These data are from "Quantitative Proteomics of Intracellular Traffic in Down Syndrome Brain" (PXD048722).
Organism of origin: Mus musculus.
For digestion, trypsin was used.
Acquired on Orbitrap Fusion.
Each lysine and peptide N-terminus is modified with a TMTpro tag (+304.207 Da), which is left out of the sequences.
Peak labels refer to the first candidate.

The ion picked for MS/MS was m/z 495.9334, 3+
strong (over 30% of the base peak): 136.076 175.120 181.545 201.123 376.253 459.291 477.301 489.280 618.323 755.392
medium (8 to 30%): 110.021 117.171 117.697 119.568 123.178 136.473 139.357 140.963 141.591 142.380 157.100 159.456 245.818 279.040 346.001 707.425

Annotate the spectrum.
175.120 is y1 +R | 489.280 is y4 +VNT | 618.323 is y5 +E | 376.253 is b1 +A | 477.301 is b2 +T | 755.392 is b4 +YD | 459.291 is b2-H2O | 136.076 is Y immonium

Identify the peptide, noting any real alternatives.
ATYDIEVNTR
Posterior probability: 99%

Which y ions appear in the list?
y1, y4 and y5.

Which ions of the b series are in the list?
b1, b2 and b4.

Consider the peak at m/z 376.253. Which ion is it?
At m/z 376.253: b1, corresponding to the first residue (A), charge 1+.

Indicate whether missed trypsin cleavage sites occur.
Count: 0.